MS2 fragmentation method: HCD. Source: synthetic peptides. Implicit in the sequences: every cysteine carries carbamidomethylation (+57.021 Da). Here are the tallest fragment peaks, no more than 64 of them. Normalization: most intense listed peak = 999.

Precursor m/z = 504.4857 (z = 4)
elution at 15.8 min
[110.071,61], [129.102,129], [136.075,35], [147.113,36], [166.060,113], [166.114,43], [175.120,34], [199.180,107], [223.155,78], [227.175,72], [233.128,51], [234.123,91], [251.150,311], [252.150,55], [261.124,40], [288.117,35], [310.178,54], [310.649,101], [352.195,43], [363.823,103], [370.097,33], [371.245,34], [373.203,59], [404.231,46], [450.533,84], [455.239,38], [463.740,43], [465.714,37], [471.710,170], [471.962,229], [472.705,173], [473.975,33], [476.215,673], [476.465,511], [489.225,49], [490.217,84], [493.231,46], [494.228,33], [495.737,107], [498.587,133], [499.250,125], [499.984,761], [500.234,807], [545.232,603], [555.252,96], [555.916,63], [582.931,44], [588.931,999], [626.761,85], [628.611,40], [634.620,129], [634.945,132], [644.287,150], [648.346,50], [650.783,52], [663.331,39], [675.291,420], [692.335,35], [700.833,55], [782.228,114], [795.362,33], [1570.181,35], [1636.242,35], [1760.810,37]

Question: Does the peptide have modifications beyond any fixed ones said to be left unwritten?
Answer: No modifications to list.

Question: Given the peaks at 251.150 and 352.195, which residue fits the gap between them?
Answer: Difference 101.045, in line with threonine (T) (residue mass 101.048).

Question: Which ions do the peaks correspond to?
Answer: 175.12 -> y_1, 166.11 -> y_2 2+, 310.65 -> y_4 2+, 545.23 -> y_8 2+, 363.82 -> y_8 3+, 626.76 -> y_9 2+, 675.29 -> y_10 2+, 450.53 -> y_10 3+, 493.23 -> y_11 3+, 555.25 -> y_13 3+, 588.93 -> y_14 3+, 634.62 -> y_15 3+, 476.22 -> y_15 4+, 251.15 -> b_2, 352.20 -> b_3, 463.74 -> b_8 2+, 648.35 -> b_6-H2O, 373.20 -> b_7-H2O 2+, 223.16 -> a_2, 499.98 -> prec-H2O 4+, 500.23 -> prec-NH3 4+, 233.13 -> internal PY-CO, 261.12 -> internal PY, 288.12 -> internal TGE, 110.07 -> immonium H, 136.08 -> immonium Y, 476.47 -> y_15 4+ M+1

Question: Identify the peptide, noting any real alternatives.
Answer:
  IHTGEKPYPCPDCERR, probability 99%